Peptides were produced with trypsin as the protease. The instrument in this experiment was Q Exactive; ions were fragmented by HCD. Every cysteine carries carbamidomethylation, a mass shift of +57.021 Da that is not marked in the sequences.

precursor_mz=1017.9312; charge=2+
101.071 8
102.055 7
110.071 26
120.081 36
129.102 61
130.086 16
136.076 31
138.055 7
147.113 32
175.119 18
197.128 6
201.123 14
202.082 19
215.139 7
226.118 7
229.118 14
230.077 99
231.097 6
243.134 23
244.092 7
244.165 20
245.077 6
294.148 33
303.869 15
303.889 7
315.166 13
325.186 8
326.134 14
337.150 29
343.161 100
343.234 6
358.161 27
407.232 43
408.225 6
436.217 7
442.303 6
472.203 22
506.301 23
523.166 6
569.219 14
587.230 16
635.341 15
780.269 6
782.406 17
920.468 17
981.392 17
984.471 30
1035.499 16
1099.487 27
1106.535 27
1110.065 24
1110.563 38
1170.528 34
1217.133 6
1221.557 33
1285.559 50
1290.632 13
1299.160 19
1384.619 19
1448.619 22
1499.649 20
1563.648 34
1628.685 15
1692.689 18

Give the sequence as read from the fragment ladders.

The precursor ion at m/z 1017.9312 carries charge 2+, so its neutral mass is 2033.848 Da.

Starting from water plus a proton (19.018), the y series reads from the C-terminus:
y1 147.113: +128.095 = K
y2 294.148: +147.035 = M(+15.99)
y3 407.232: +113.084 = L/I
y4 506.301: +99.069 = V
y5 635.341: +129.040 = E
y6 782.406: +147.065 = F
y8 984.471: +202.065 = a gap that may be A + M, or D + S (this step gives no order)
y9 1099.487: +115.016 = D
y10 1170.528: +71.041 = A
y11 1285.559: +115.031 = D
y12 1448.619: +163.060 = Y
y13 1563.648: +115.029 = D
y14 1692.689: +129.041 = E
Intact peptide (MH+) less the final y ion: 342.17 = a gap that may be R + W (this step gives no order)

b ions read from the N-terminal end; the starting point is a proton (1.007):
b2 230.077: +229.070 = a gap that may be D + N (this step gives no order)
b3 343.161: +113.084 = L/I
b4 472.203: +129.042 = E
b5 587.230: +115.027 = D

Result: [229.070 Da]LEDYDAD[202.065 Da]FEVLM[Oxidation]K, incomplete where a mass is shown. Any L could be I.

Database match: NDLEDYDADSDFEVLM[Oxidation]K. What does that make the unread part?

- ND: calculated 229.070, observed 229.070
- SD: calculated 202.059, observed 202.065
Total: 2033.841 Da calculated, 2033.848 Da from the precursor.

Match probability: 0.99
Annotation:
- imm. E, 102.055
- imm. F, 120.081
- y1-18, 129.102
- y1-17, 130.086
- imm. Y, 136.076
- y1, 147.113
- int(DL-28), 201.123
- a2, 202.082
- int(LE-28), 215.139
- int(DL), 229.118
- b2, 230.077
- int(LE), 243.134
- int(ED), 245.077
- y2, 294.148
- a3, 315.166
- b3-17, 326.134
- b3, 343.161
- y3-64, 343.234
- int(DLE), 358.161
- y3, 407.232
- y4-64, 442.303
- b4, 472.203
- y4, 506.301
- int(EDYD), 523.166
- b5-18, 569.219
- b5, 587.230
- y5, 635.341
- y6, 782.406
- y8-64, 920.468
- y8, 984.471
- y9-64, 1035.499
- y9, 1099.487
- y10-64, 1106.535
- y10, 1170.528
- y11-64, 1221.557
- y11, 1285.559
- y12-64, 1384.619
- y12, 1448.619
- y13-64, 1499.649
- y13, 1563.648
- y14-64, 1628.685
- y14, 1692.689